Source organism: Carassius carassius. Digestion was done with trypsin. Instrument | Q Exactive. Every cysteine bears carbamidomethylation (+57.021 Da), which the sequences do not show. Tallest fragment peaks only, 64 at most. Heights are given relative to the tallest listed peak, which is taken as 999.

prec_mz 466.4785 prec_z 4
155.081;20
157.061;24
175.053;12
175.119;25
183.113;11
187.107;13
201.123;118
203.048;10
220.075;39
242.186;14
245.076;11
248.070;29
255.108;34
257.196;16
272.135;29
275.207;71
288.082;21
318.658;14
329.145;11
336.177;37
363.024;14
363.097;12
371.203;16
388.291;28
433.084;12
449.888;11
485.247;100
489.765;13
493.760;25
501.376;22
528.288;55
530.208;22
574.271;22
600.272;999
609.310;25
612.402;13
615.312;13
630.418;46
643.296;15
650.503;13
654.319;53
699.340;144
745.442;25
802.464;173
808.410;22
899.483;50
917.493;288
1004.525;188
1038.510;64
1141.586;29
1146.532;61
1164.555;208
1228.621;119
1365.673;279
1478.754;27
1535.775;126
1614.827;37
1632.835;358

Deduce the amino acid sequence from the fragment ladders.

The precursor sits at m/z 466.4785 with charge 4+, so the neutral mass is 1861.885 Da.

We read the y series from the C-terminus, starting from water plus a proton (19.018):
y2 275.207: +256.189 = possibly K + K
y3 388.291: +113.084 = L/I
y4 501.376: +113.085 = L/I
y5 630.418: +129.042 = E
y6 745.442: +115.024 = D
y7 802.464: +57.022 = G
y8 917.493: +115.029 = possibly D
y9 1004.525: +87.032 = S
y10 1164.555: +160.030 = C(+57.02)
From the last y ion up to MH+: 698.34 = a stretch that the mass alone does not identify

Take a proton (1.007) as the start and read the b series from the N-terminus:
b2 272.135: +271.128 = perhaps D + R (order unknown)
b3 371.203: +99.068 = V
b4 485.247: +114.044 = N
b5 600.272: +115.025 = D
b6 699.340: +99.068 = V

Putting the steps together: [gap 271.128]VNDVCS[gap 115.029]GDELL[gap 256.189]. This is not a full sequence. Mass does not tell L from I, so L stands for either.

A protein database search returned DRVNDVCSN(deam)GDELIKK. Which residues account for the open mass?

The gap of 271.128 is DR, calculated 271.128.
The gap of 115.029 is N(deam), calculated 115.027.
The gap of 256.189 is KK, calculated 256.190.
Calculated mass 1861.884 Da; observed 1861.885 Da.

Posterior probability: 98%
Peak annotations:
int CS-CO 220.075
int IK 242.186
int DE 245.076
int CS 248.070
b(2)-NH3 255.108
y(2)-H2O 257.196
b(2) 272.135
y(2) 275.207
int N(deam)GD 288.082
int VND 329.145
int CSN(deam) 363.097
b(3) 371.203
y(3) 388.291
b(4) 485.247
y(9)-H2O(2+) 493.760
y(4) 501.376
y(10)-NH3(2+) 574.271
b(5) 600.272
y(5)-H2O 612.402
y(5) 630.418
b(6) 699.340
y(6) 745.442
y(7) 802.464
y(8)-H2O 899.483
y(8) 917.493
y(9) 1004.525
y(10) 1164.555